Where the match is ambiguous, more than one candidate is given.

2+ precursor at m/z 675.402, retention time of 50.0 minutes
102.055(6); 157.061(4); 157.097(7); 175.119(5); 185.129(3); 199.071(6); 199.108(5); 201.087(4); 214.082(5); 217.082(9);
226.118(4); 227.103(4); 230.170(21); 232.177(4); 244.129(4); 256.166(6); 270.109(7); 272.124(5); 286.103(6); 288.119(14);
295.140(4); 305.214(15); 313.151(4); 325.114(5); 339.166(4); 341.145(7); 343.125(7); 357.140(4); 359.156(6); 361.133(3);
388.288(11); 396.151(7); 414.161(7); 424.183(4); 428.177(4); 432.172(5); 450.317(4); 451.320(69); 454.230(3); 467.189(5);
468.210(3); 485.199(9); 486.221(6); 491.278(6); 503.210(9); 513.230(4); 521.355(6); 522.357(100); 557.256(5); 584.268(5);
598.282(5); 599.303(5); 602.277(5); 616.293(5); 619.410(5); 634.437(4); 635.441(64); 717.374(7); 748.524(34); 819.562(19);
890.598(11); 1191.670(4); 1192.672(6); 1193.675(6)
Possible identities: {"VGSSEAALLAK(+304.21)": "confident, 99%"}
PTMs: a TMTpro tag on K11 | Monoisotopic mass: 1348.7887 Da | Matched intensity: 65% | Backbone bonds with an ion: 8 of 10
Peak identities: 451.32 -> y1, 522.36 -> y2, 635.44 -> y3, 748.52 -> y4, 819.56 -> y5, 890.60 -> y6, 157.10 -> b2, 244.13 -> b3, 602.28 -> b7, 226.12 -> b3-H2O, 313.15 -> b4-H2O, 513.23 -> b6-H2O, 584.27 -> b7-H2O, 185.13 -> internal-AL, 199.07 -> internal-SE-H2O, 201.09 -> internal-EA, 217.08 -> internal-SE, 256.17 -> internal-AAL, 270.11 -> internal-SEA-H2O, 272.12 -> internal-EAA, 288.12 -> internal-SEA, 359.16 -> internal-SEAA, 361.13 -> internal-GSSE, 102.06 -> immonium E, 305.21 -> cleaved tag

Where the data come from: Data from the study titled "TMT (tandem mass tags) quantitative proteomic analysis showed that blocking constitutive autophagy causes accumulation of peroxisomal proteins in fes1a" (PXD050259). Species sampled: Arabidopsis thaliana. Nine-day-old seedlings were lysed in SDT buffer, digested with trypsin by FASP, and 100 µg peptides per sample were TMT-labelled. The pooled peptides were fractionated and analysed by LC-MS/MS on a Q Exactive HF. Sample conditions: material: seedlings; medium: MS solid medium. Proteolysis was carried out with trypsin. MS instrument: Q Exactive HF | fragmentation: HCD.